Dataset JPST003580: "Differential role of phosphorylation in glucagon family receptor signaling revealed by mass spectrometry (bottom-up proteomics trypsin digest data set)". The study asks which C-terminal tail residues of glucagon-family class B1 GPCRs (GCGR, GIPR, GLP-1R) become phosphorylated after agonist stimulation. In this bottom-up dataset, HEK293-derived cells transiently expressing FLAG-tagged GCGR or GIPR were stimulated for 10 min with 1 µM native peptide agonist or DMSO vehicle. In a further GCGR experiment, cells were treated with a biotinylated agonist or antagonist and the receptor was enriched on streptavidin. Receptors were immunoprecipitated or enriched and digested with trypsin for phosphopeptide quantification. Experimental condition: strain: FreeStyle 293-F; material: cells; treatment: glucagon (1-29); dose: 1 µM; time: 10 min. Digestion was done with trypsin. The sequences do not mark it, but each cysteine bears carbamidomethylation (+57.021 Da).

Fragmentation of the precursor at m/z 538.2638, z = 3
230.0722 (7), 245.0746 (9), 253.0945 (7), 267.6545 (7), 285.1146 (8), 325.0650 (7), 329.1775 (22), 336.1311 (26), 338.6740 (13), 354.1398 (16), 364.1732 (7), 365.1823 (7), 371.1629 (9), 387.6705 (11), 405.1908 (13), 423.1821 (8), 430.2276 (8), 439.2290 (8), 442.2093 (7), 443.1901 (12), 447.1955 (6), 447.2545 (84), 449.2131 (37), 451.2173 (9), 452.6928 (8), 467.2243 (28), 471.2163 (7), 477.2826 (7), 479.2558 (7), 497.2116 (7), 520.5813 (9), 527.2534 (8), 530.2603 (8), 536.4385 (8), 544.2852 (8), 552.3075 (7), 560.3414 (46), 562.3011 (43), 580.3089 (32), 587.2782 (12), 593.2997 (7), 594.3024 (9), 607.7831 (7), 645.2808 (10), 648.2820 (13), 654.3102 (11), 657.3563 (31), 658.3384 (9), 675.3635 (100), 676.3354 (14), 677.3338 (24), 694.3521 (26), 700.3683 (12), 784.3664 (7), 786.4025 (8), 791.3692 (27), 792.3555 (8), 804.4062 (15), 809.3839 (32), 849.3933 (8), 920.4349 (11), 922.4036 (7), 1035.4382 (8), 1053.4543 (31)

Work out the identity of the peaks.
y4: 447.2545
y5: 560.3414
y6: 675.3635
y7: 804.4062
b3: 354.1398
b4: 467.2243
b5: 580.3089
b6: 694.3521
b7: 809.3839
b7 2+: 405.1908
b9: 1053.4543
y3-NH3: 329.1775
y4-NH3: 430.2276
y6-H2O: 657.3563
y6-NH3: 658.3384
y7-H2O: 786.4025
y8-H2O 2+: 451.2173
b3-H2O: 336.1311
b4-H2O: 449.2131
b5-H2O: 562.3011
b6-H2O: 676.3354
b6-NH3: 677.3338
b6-H2O 2+: 338.6740
b7-H2O: 791.3692
b7-NH3: 792.3555
b9-H2O: 1035.4382
a4: 439.2290
int DE: 245.0746

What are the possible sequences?
  ESHLLNDEDLTQAK (confidence 99%)

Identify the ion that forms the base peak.
m/z: 675.3635 | Ion: y6 | Description: the last 6 residues (DLTQAK), charge 1+

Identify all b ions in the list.
b3, b4, b5, b6, b7 and b9.

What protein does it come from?
Myosin phosphatase Rho-interacting protein (MPRIP, Q6WCQ1), residues 30 to 43.